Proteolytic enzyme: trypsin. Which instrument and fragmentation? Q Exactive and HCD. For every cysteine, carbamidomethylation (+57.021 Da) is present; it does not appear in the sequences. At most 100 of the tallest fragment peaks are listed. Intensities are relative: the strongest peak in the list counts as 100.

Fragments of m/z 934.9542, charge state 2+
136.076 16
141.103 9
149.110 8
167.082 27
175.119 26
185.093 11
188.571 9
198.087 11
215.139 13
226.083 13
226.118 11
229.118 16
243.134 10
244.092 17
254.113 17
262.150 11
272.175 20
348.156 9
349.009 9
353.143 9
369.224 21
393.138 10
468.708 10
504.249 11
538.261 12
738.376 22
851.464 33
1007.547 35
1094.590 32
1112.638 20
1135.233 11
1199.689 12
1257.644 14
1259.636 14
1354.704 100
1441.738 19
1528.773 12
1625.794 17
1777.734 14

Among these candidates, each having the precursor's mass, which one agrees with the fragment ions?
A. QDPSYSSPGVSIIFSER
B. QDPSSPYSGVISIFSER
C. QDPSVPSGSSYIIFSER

QDPSSPYSGVISIFSER, candidate B. Count the b and y ions that match: 8 for A, 12 for B and 6 for C.

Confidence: 0.99
Peak labels:
  175.119 y1
  538.261 y4
  738.376 y6
  851.464 y7
  1007.547 y9
  1094.590 y10
  1257.644 y11
  1354.704 y12
  1441.738 y13
  1528.773 y14
  1625.794 y15
  244.092 b2
  226.083 b2-H2O
  167.082 internal PS-H2O
  185.093 internal PS
  348.156 internal SPY
  136.076 immonium Y